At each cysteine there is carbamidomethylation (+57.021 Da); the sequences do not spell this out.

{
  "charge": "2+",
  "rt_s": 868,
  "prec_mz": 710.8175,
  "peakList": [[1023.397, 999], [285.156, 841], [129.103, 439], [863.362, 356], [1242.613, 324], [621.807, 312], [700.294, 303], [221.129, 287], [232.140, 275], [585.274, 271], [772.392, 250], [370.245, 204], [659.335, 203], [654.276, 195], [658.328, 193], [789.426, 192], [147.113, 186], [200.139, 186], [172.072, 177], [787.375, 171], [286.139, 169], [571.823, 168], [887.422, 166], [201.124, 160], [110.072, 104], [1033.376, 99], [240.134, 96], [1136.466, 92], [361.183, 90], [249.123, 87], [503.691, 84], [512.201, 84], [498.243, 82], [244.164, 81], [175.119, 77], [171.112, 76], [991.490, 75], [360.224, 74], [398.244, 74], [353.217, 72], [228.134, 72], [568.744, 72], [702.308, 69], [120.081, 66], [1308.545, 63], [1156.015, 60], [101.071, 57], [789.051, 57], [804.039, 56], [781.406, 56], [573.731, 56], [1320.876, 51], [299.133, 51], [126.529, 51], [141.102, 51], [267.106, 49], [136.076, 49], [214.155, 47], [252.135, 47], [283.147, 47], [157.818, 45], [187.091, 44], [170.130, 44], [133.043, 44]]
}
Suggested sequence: LGNICYDSHEGR
Certainty: very strong, 99%
Modifications: only the fixed ones
Calculated monoisotopic mass: 1419.6201 Da
Cleavages seen: 10 of 11
Source protein: Rap1 GTPase-GDP dissociation stimulator 1 (RAP1GDS1, P52306)
Organism: Homo sapiens
Measured neutral mass: 1419.620 Da
Stretches of unproven order: Y6-D7
Ion assignments: y1 at 175.119; y2 at 232.140; y3 at 361.183; y4 at 498.243; y5 at 585.274; y7 at 863.362; y8 at 1023.397; y8^2+ at 512.201; y9^2+ at 568.744; y11^2+ at 654.276; b2 at 171.112; b3 at 285.156; b4 at 398.244; y8-NH3^2+ at 503.691; a4 at 370.245; precursor-NH3^2+ at 702.308; int. GN at 172.072; int. NI-CO at 200.139; int. NI at 228.134; imm(H) at 110.072; imm(C(cam)) at 133.043; imm(Y) at 136.076

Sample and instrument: Origin (species): Homo sapiens. Conditions of this sample: run type: fraction series; strain: MHCC97H; material: cells; health: hepatocellular carcinoma; method: Q Exactive, data-dependent LC-MS/MS; fraction: fraction 22. Fragmentation type: HCD.